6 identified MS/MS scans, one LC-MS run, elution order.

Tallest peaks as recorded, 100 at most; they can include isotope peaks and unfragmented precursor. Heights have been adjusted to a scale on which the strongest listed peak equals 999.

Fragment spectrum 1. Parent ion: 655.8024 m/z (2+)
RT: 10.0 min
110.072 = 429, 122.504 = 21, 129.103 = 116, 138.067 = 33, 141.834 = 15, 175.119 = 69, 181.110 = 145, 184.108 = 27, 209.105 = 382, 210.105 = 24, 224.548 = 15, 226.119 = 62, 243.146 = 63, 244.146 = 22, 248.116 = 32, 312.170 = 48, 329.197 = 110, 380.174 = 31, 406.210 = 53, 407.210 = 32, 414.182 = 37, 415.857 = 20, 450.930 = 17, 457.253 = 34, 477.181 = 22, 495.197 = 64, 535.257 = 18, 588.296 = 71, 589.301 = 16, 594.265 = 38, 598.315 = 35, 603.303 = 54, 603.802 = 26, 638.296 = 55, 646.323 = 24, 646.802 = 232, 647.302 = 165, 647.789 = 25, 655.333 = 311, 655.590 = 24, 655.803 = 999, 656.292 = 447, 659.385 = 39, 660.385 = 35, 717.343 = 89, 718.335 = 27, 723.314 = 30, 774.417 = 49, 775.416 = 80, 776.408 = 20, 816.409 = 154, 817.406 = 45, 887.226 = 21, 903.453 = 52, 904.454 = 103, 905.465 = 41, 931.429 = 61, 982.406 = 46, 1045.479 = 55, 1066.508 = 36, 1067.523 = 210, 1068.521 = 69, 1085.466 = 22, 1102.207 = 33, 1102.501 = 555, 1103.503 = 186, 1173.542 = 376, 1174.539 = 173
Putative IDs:
1. HAGNDVEMQPGR (very strong)
Peak assignments: 110.072 H immonium | 175.119 y1 | 181.110 a2 | 209.105 b2 | 226.119 QP internal | 248.116 b3-18 | 312.170 y3-17 | 329.197 y3 | 380.174 b4 | 414.182 MQPG internal | 457.253 y4 | 477.181 b5-18 | 495.197 b5 | 588.296 y5 | 589.301 y5 isotope | 594.265 b6 | 646.802 p-18^2+ | 647.302 p-18^2+ isotope | 655.803 p^2+ | 717.343 y6 | 723.314 b7 | 816.409 y7 | 817.406 y7 isotope | 931.429 y8 | 982.406 b9 | 1045.479 y9 | 1085.466 y10-17 | 1102.501 y10 | 1103.503 y10 isotope | 1173.542 y11 | 1174.539 y11 isotope
Probable second peptide in the scan: NKYEDEINKR [z=2] - 243.146 b2 | 406.210 b3 | 535.257 b4 | 659.385 y5 | 774.417 y6 | 903.453 y7

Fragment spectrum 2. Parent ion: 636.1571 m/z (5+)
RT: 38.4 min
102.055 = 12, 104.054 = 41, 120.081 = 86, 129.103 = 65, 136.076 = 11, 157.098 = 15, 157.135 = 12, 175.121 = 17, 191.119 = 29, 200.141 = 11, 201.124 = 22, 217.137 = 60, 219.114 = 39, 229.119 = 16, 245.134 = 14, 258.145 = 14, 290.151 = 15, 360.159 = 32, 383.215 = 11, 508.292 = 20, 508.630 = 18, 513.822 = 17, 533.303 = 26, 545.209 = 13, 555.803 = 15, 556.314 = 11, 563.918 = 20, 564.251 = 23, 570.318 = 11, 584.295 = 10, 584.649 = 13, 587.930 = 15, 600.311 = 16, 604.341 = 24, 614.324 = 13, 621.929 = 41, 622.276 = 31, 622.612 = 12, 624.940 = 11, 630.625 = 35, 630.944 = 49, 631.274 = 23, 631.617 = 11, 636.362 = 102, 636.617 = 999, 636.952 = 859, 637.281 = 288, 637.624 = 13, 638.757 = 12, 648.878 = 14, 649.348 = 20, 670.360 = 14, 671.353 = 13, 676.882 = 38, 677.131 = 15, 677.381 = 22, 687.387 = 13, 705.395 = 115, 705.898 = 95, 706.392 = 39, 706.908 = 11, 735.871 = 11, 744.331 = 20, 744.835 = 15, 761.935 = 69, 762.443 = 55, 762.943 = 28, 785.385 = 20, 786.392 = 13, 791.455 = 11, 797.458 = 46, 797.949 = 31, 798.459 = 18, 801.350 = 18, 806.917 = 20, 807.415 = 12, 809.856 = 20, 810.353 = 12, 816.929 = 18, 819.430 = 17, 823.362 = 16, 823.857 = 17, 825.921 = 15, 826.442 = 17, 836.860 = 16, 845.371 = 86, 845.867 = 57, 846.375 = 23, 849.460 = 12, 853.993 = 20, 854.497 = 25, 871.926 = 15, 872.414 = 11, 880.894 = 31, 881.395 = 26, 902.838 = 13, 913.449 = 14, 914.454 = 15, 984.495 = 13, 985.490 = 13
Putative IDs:
1. MLDLPQKTTAELELALGGGKPPRELLEEK (strong)
Peak assignments: 102.055 E immonium | 104.054 M immonium | 129.103 y1-18 | 217.137 a2 | 245.134 b2 | 258.145 y2-18 | 360.159 b3 | 508.292 y14^3+ | 508.630 y14^3+ isotope | 555.803 y9^2+ | 671.353 b12^2+ | 676.882 y12^2+ | 677.381 y12^2+ isotope | 705.395 y13^2+ | 705.898 y13^2+ isotope | 735.871 b13^2+ | 761.935 y14^2+ | 762.443 y14^2+ isotope | 762.943 y14^2+ 2nd isotope | 797.458 y15^2+ | 798.459 a7 | 819.430 b15-17^2+ | 826.442 b7 | 849.460 b24^3+ | 853.993 y16^2+ | 854.497 y16^2+ isotope

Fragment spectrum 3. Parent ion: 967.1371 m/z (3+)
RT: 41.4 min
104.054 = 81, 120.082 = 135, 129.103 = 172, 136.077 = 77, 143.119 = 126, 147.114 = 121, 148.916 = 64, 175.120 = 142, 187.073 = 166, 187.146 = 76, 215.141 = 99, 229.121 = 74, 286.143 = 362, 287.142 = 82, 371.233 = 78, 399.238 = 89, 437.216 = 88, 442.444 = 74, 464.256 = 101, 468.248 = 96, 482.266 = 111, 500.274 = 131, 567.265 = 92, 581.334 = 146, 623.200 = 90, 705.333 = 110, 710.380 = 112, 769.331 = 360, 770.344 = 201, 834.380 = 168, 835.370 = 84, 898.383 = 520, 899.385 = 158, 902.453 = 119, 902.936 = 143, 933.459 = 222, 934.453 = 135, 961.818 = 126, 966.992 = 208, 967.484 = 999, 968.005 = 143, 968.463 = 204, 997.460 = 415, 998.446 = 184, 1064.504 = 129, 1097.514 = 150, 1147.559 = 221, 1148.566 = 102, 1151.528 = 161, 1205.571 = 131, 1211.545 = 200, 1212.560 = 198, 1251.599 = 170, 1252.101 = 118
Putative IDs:
1. EGVITVEEAKGMETTLDVVEGM[Oxidation]QFDR (strong)
Peak assignments: 104.054 M immonium | 120.082 F immonium | 175.120 y1 | 187.073 b2 | 187.146 IT-28 internal | 215.141 IT internal | 229.121 VE internal | 286.143 b3 | 371.233 GVIT internal | 437.216 y3 | 482.266 b5-18 | 500.274 b5 | 581.334 b6-18 | 705.333 y6-64 | 710.380 b7-18 | 769.331 y6 | 834.380 y7-64 | 898.383 y7 | 899.385 y7 isotope | 902.453 b17^2+ | 997.460 y8 | 1211.545 y10

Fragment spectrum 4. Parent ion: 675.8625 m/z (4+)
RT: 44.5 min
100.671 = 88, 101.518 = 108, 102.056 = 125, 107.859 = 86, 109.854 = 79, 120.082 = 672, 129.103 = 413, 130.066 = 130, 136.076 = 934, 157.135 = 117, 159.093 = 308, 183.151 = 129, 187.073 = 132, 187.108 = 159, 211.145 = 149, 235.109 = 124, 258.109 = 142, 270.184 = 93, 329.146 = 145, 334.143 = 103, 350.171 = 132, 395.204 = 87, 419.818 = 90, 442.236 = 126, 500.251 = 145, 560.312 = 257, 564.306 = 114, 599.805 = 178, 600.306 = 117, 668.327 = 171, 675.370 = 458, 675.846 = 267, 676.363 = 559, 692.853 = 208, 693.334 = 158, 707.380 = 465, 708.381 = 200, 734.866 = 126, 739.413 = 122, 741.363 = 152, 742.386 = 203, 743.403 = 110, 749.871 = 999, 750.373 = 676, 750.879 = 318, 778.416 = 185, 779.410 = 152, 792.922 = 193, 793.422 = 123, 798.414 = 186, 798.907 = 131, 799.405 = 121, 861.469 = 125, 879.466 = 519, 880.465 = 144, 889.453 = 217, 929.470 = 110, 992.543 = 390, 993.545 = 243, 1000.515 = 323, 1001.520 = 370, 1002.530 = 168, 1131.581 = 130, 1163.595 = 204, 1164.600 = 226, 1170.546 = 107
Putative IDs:
1. KKYDLSFSTGAWNPLLTAFDVQAK (strong)
Peak assignments: 120.082 F immonium | 129.103 b2^2+ | 136.076 Y immonium | 159.093 W immonium | 183.151 PL-28 internal | 211.145 PL internal | 235.109 SF internal | 334.143 AFD internal | 500.251 b13^3+ | 560.312 y5 | 599.805 b11^2+ | 600.306 b11^2+ isotope | 692.853 b12^2+ | 707.380 y6 | 708.381 y6 isotope | 741.363 b13-17^2+ | 743.403 y13-17^2+ | 749.871 b13^2+ | 750.373 b13^2+ isotope | 750.879 b13^2+ 2nd isotope | 778.416 y7 | 798.414 b14^2+ | 861.469 y8-18 | 879.466 y8 | 880.465 y8 isotope | 992.543 y9 | 993.545 y9 isotope

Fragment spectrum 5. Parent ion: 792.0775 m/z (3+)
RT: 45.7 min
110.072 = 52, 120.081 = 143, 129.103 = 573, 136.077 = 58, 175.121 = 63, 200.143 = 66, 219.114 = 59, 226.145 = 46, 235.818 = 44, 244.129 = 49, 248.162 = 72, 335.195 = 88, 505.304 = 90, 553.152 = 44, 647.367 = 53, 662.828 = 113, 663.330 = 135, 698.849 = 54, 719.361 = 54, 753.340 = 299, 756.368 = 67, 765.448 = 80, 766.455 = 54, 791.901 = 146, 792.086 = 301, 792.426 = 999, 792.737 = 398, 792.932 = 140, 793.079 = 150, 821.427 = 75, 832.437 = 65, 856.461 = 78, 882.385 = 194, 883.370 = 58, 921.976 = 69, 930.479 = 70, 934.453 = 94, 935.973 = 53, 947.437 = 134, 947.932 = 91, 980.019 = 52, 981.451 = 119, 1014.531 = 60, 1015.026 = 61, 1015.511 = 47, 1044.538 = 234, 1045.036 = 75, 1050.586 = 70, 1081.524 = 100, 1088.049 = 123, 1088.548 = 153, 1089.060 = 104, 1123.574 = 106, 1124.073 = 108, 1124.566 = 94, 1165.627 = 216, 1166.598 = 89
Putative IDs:
1. KAFANMAEAFKDADVFLGLSTK (very strong)
Peak assignments: 120.081 F immonium | 129.103 y1-18 | 200.143 b2 | 248.162 y2 | 335.195 y3 | 505.304 y5 | 647.367 y12^2+ | 662.828 b12^2+ | 663.330 b6 | 765.448 y7 | 766.455 y7 isotope | 792.086 p^3+ | 856.461 y16^2+ | 921.976 y17^2+ | 934.453 b9 | 1014.531 y19^2+ | 1015.026 y19^2+ isotope | 1050.586 y10 | 1081.524 b10 | 1088.049 y20^2+ | 1088.548 y20^2+ isotope | 1123.574 y21^2+ | 1124.073 y21^2+ isotope | 1124.566 y21^2+ 2nd isotope | 1165.627 y11

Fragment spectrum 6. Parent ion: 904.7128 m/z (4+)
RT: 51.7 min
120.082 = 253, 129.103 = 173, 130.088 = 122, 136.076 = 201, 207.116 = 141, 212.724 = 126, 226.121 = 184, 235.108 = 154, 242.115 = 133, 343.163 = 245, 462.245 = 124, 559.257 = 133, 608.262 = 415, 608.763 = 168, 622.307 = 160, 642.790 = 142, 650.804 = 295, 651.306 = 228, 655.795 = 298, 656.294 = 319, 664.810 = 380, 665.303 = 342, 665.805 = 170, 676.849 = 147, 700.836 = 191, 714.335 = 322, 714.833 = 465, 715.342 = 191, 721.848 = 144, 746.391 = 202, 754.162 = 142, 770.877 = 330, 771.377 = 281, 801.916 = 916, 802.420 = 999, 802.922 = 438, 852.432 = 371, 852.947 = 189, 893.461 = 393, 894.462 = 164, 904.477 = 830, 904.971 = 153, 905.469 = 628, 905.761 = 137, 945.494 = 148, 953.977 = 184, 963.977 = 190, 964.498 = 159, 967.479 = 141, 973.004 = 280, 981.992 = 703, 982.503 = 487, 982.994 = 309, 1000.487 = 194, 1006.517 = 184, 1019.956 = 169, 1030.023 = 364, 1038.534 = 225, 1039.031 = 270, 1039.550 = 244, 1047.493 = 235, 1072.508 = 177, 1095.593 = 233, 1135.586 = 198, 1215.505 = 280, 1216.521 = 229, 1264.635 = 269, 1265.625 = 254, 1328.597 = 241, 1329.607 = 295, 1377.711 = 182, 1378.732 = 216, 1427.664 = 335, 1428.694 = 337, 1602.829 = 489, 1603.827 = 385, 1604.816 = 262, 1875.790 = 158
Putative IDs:
1. GSGLTNMHGSTGDIVLLGTTTPQLEEIFFDVTHK (strong)
Peak assignments: 120.082 F immonium | 129.103 y1-18 | 130.088 y1-17 | 226.121 PQ internal | 608.262 b13^2+ | 608.763 b13^2+ isotope | 655.795 b14-18^2+ | 656.294 b14-17^2+ | 664.810 b14^2+ | 714.335 b15^2+ | 714.833 b15^2+ isotope | 746.391 y6 | 770.877 b16^2+ | 771.377 b16^2+ isotope | 801.916 y13^2+ | 802.420 y13^2+ isotope | 802.922 y13^2+ 2nd isotope | 852.432 y14^2+ | 893.461 y7 | 894.462 y7 isotope | 973.004 y17-18^2+ | 981.992 y17^2+ | 982.503 y17^2+ isotope | 1006.517 y8 | 1030.023 y18-17^2+ | 1038.534 y18^2+ | 1039.031 y18^2+ isotope | 1047.493 b22-17^2+ | 1135.586 y9 | 1215.505 b13 | 1264.635 y10 | 1328.597 b14 | 1329.607 b14 isotope | 1377.711 y11 | 1427.664 b15 | 1602.829 y13 | 1603.827 y13 isotope

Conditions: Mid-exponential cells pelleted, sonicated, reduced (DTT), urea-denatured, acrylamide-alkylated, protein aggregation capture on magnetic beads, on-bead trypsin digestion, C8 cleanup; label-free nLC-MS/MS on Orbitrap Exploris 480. The protease used was trypsin. Fragment spectra were generated by HCD and measured on Orbitrap Exploris 480.